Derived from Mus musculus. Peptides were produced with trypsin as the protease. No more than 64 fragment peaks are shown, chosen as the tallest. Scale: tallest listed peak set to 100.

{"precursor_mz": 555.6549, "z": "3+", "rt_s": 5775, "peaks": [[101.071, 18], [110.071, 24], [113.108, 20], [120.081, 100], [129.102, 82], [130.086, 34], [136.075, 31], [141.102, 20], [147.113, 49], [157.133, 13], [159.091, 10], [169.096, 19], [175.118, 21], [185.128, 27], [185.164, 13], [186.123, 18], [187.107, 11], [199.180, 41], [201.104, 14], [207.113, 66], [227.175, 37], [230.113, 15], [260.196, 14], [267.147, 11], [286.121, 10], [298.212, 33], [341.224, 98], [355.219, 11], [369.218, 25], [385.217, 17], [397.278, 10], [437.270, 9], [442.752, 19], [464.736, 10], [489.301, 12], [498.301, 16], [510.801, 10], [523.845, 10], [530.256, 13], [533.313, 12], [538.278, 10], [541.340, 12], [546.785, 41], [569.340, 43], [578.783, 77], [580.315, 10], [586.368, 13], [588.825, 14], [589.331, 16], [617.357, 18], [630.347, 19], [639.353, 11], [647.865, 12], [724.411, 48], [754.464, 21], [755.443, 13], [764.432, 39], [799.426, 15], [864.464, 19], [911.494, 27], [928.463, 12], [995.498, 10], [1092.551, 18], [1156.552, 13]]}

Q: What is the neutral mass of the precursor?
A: 1663.943 Da, obtained as 3 × (m/z − 1.00728).

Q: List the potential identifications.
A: RVELAK(cam)FFQTQIK (confidence 0.90)

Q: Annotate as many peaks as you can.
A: y1 (147.113), y2 (260.196), y4 (489.301), y5 (617.357), y6 (764.432), y7 (911.494), b3 (385.217), b4 (498.301), b5 (569.340), b6 (754.464), b9^2+ (588.825), b10^2+ (639.353), y1-H2O (129.102), y1-NH3 (130.086), b2-NH3^2+ (120.081), b6-NH3^2+ (369.218), b7-NH3^2+ (442.752), b9-NH3^2+ (580.315), b10-H2O^2+ (630.347), a5 (541.340), imm Q (101.071), b9^2+ isotope (589.331)

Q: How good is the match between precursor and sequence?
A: Error in ppm: +1.1 (calculated m/z 555.6543).

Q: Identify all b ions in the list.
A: b3, b4, b5, b6, b9 and b10.